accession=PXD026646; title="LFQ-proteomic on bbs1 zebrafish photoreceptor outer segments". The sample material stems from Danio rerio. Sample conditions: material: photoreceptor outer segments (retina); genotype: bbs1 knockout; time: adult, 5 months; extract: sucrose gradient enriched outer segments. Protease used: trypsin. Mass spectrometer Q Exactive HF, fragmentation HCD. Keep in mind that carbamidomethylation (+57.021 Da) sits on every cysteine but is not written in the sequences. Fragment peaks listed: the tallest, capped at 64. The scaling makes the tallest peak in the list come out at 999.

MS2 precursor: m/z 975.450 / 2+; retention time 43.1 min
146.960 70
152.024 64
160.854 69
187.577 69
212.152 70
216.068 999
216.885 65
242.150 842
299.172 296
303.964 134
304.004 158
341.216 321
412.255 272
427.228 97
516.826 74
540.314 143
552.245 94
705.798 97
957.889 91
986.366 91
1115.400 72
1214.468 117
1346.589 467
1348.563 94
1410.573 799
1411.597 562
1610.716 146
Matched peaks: y4 at 552.245, y9 at 1115.400, y10 +V at 1214.468, y12++ +PV at 705.798, b2 +IQ at 242.150, b3 +V at 341.216, b4 +A at 412.255, b5 +Q at 540.314, y12-CH4SO at 1346.589, int. QVA at 299.172, int. QVAQ at 427.228
Best hit: IQVAQPVVEM(ox)DGDEM(ox)TR
Conf.: 0.99
Mods: oxidation on M10 and oxidation on M15; Formula: C79H132N22O31S2; Calculated monoisotopic mass: 1948.8870 Da; Bonds covered: 7 of 16; Taxon: Danio rerio; Observed mass: 1948.885 Da